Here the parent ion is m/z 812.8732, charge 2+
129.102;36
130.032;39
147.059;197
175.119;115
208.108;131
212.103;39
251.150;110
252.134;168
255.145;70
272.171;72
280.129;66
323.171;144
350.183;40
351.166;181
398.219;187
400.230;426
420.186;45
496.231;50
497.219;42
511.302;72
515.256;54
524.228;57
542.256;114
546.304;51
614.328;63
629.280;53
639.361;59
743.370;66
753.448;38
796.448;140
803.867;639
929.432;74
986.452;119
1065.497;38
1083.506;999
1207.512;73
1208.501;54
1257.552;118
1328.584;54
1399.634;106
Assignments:
m/z 1083.506: y11
m/z 803.867: parent-H2O²⁺
m/z 400.230: y4
m/z 351.166: b4-NH3
m/z 208.108: b2-H2O
m/z 986.452: y10
m/z 1257.552: y12
m/z 175.119: y1
m/z 542.256: y11²⁺
m/z 1399.634: y14
m/z 929.432: y9
m/z 1207.512: b12-H2O
m/z 272.171: y2
m/z 255.145: y2-NH3
m/z 280.129: b3-NH3
m/z 743.370: y7
m/z 614.328: y6
m/z 524.228: b5-H2O
m/z 1328.584: y13
m/z 515.256: y5
m/z 629.280: y12²⁺
m/z 350.183: b4-H2O
m/z 212.103: internal PGG
m/z 1065.497: y11-H2O
Candidates, best first:
#1 QPAAC[Propionamide]PGGEEVDGAPR (prob. 90%)
Modified residues: propionamide on C5; Chemical formula: C66H105N21O25S; Bond coverage: 12 of 15; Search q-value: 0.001; Source protein: General transcription factor 3C polypeptide 2 (GTF3C2, Q8WUA4); Location: 229-244; Species: Homo sapiens; Neutral mass: 1623.732 Da; Stretches of unproven order: Q1-P2, G8-E9, G13-A14

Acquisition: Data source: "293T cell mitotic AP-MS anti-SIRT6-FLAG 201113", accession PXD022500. The sample was sourced from Homo sapiens. Sample details: strain: HEK293T; material: cells; treatment: paclitaxel (mitotic arrest); time: mitosis; medium: DMEM with 10% fetal bovine serum; extract: anti-FLAG immunoprecipitation, in-gel digest. Digestion was done with trypsin. Mass spectrometer Q Exactive HF, fragmentation HCD.